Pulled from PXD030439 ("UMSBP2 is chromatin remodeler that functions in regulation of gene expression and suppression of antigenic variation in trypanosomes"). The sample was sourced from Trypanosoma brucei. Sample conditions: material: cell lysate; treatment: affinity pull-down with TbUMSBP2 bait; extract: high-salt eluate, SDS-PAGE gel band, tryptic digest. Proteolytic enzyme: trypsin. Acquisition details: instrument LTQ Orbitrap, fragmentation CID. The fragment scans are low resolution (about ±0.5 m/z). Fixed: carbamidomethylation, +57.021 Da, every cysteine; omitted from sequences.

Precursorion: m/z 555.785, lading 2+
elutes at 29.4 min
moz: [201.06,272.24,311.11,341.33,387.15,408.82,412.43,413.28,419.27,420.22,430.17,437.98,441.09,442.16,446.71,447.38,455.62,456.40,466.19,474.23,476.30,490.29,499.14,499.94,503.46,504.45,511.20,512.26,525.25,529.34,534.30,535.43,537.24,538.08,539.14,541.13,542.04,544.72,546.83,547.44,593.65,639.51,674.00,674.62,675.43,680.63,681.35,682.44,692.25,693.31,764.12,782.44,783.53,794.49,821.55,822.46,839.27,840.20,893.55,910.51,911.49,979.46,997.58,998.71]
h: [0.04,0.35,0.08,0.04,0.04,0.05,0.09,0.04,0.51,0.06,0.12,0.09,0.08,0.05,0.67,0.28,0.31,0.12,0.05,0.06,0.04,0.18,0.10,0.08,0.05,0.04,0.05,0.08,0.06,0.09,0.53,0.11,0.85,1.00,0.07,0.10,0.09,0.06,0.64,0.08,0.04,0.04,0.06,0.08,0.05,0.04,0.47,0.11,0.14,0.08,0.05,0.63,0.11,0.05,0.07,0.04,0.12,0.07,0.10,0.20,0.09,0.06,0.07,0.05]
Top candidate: ISQTFDFPR
Confidence in the match: 99%
PTMs: none
Elemental formula: C51H75N13O15
Calculated monoisotopic mass: 1109.5506 Da
Matched intensity: 49%
Cleavages seen: 7 of 8
From protein: Prolyl endopeptidase (Tb10.6k15.2520, Q38AG2)
Protein positions: 66-74
Measured neutral mass: 1109.555 Da
Stretches of unproven order: P8-R9
Peaks accounted for:
- y2 +PR, 272.24
- y3 +F, 419.27
- y4 +D, 534.30
- y5 +F, 681.35
- y5++, 341.33
- y6 +T, 782.44
- y7 +Q, 910.51
- y7++, 455.62
- y8 +S, 997.58
- b2 +IS, 201.06
- b4 +QT, 430.17
- b6 +FD, 692.25
- y8-H2O, 979.46
- y8-H2O++, 490.29
- b3-H2O, 311.11
- b7-H2O, 821.55
- prec-H2O++, 546.83
- y3 isotope, 420.22
- y4 isotope, 535.43
- y5 isotope, 682.44
- b6 isotope, 693.31
- y6 isotope, 783.53
- y7 isotope, 911.49
- y8 isotope, 998.71